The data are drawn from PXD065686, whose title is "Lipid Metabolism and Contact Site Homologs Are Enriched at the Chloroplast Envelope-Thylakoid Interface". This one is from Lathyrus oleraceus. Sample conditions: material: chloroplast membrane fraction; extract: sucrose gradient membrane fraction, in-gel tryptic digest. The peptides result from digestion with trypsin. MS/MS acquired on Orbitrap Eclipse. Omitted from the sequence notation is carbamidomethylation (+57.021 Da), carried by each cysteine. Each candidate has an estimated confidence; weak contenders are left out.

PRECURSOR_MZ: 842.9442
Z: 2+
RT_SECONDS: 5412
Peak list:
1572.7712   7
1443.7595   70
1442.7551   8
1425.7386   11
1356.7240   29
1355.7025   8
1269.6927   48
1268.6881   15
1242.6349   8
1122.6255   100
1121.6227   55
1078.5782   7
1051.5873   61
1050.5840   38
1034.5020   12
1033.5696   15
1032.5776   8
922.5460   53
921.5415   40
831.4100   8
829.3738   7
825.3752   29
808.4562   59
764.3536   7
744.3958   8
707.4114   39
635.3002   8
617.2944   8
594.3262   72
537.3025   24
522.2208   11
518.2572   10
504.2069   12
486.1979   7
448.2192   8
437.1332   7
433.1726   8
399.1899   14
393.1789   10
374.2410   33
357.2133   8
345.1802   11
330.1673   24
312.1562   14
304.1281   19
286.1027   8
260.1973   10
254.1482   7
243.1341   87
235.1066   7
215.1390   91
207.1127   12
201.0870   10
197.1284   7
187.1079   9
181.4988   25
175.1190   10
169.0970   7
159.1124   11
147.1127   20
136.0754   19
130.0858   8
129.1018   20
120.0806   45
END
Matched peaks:
120.0806 → immonium F
129.1018 → y1-H2O
130.0858 → y1-NH3
136.0754 → immonium Y
147.1127 → y1
201.0870 → internal AE
207.1127 → internal SF-CO
215.1390 → a2
235.1066 → internal SF
243.1341 → b2
260.1973 → y2
312.1562 → b3-H2O
330.1673 → b3
357.2133 → y3-NH3
374.2410 → y3
393.1789 → internal SSFA
399.1899 → b4-H2O
448.2192 → internal LGYN
537.3025 → y4
594.3262 → y5
617.2944 → b6-H2O
635.3002 → b6
707.4114 → y6
764.3536 → b7
808.4562 → y7
921.5415 → y8
1032.5776 → y9-H2O
1050.5840 → y9
1121.6227 → y10
1268.6881 → y11
1425.7386 → y13-NH3
1442.7551 → y13
Top hit: IESSFAELTLGYNLK, 99%
Modified residues: none
Precursor mass error: +1.1 ppm
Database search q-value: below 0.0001
Protein match: Mechanosensitive ion channel MscS domain-containing protein (KIW84_045320, A0A9D4XK46)
Measured neutral mass: 1683.874 Da
Order not shown by the fragments: I1-E2